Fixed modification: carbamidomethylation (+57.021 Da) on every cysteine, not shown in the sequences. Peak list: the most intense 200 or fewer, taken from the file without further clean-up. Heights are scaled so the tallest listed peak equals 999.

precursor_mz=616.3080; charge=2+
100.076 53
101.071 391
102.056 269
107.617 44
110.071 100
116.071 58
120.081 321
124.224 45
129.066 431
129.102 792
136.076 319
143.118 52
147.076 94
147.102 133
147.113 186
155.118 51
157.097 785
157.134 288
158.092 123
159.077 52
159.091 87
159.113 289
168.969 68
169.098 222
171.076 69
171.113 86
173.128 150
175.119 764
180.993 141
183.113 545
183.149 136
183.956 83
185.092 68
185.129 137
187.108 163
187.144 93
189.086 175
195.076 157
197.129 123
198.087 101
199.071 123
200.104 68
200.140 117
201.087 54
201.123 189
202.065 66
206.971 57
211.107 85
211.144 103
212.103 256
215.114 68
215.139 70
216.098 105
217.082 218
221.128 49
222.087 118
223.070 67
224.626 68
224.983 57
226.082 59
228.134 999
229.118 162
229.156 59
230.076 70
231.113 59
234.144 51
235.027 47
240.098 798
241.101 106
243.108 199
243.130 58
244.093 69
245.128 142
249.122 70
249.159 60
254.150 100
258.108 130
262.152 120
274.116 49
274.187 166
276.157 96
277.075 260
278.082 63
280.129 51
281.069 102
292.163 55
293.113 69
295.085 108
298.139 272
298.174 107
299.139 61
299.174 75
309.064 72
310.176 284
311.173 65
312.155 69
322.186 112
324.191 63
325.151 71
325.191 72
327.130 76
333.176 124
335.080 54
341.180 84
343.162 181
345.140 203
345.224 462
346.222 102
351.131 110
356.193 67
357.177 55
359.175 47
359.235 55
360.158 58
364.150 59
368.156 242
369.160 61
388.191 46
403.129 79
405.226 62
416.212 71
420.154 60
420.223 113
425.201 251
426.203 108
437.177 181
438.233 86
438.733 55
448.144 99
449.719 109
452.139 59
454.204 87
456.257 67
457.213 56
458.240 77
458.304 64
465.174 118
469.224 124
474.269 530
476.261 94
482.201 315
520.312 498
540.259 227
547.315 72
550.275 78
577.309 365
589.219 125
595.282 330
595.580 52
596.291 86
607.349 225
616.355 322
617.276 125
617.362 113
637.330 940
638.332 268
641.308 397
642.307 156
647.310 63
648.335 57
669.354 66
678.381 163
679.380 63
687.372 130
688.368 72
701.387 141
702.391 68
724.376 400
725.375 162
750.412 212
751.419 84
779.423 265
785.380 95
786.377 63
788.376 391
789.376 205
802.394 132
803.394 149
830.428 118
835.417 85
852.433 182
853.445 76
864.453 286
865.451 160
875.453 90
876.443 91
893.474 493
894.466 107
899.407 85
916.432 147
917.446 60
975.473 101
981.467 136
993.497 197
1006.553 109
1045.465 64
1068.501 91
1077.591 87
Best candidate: (-17.03)-QQQNLYEAVR
Chance of being right: 99%
Modified residues: cyclisation to pyroglutamate on the N-terminus; Chemical formula: C53H82N16O18; Monoisotopic mass: 1230.5993 Da; Intensity explained: 25%; Bonds covered: 8 of 9; Precursor neutral mass: 1230.601 Da
Marked peaks:
m/z 175.119: y1 +R
m/z 274.187: y2 +V
m/z 345.224: y3 +A
m/z 474.269: y4 +E
m/z 637.330: y5 +Y
m/z 750.412: y6 +L
m/z 864.453: y7 +N
m/z 240.098: b2 +(-17.03)-QQ
m/z 368.156: b3 +Q
m/z 482.201: b4 +N
m/z 595.282: b5 +L
m/z 158.092: y1-NH3
m/z 456.257: y4-H2O
m/z 222.087: b2-H2O
m/z 223.070: b2-NH3
m/z 351.131: b3-NH3
m/z 465.174: b4-NH3
m/z 212.103: a2
m/z 454.204: a4
m/z 356.193: internal QNL
m/z 364.150: internal YEA
m/z 101.071: imm(Q)
m/z 102.056: imm(E)
m/z 136.076: imm(Y)
m/z 241.101: b2 13C
m/z 369.160: b3 13C
m/z 596.291: b5 13C
m/z 638.332: y5 13C
m/z 751.419: y6 13C
m/z 865.451: y7 13C

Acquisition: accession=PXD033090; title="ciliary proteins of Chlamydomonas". Biological source: Chlamydomonas reinhardtii. Sample conditions: strain: 21gr (CC-1690, mt+); genotype: wild type; material: cilia. Protease used: trypsin. Note that the data were acquired on Q Exactive HF with HCD fragmentation.